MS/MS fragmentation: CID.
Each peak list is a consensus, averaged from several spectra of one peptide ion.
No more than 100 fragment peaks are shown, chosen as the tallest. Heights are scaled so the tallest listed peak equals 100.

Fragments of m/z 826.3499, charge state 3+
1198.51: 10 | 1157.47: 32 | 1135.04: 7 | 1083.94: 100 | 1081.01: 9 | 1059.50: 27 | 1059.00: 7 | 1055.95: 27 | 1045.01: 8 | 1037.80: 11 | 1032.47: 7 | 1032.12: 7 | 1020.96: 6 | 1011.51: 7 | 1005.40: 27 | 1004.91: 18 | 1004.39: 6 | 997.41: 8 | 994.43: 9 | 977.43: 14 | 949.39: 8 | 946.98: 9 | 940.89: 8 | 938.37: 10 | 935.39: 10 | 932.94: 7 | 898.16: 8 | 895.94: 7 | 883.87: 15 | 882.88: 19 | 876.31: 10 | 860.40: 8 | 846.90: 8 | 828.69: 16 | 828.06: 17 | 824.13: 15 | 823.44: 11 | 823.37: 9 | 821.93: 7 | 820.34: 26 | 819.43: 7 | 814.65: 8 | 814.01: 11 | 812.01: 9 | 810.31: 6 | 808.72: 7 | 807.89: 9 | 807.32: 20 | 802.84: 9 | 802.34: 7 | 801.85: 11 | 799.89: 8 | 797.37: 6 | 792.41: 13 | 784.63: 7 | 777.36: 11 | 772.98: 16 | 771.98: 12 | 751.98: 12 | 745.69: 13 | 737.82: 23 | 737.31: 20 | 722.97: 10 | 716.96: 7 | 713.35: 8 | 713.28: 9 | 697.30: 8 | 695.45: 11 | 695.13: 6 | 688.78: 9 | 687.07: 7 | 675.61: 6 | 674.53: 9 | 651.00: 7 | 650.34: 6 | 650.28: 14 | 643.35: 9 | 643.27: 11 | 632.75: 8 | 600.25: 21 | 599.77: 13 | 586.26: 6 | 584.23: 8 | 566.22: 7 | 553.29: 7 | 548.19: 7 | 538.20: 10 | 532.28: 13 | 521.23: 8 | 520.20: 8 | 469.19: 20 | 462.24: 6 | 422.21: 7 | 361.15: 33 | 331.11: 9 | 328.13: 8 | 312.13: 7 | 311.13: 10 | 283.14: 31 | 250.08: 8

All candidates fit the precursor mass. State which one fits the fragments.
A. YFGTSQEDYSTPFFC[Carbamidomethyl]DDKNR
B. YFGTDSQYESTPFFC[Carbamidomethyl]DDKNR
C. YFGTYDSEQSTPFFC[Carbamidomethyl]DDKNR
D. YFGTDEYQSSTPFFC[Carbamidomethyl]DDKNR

YFGTDEYQSSTPFFC[Carbamidomethyl]DDKNR, labeled D.

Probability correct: 0.99
Fragment annotation:
532.28 y4
807.32 y6
1198.51 y9
599.77 y9++
650.28 y10++
737.31 y12++
882.88 y14++
1004.91 y16++
1083.94 y18++
722.97 y18+++
1157.47 y19++
771.98 y19+++
311.13 b2
469.19 b4
584.23 b5
713.28 b6
876.31 b7
1004.39 b8
938.37 y15-H2O++
566.22 b5-H2O
283.14 a2
820.34 p-H2O+++
737.82 y12++ isotope
1005.40 y16++ isotope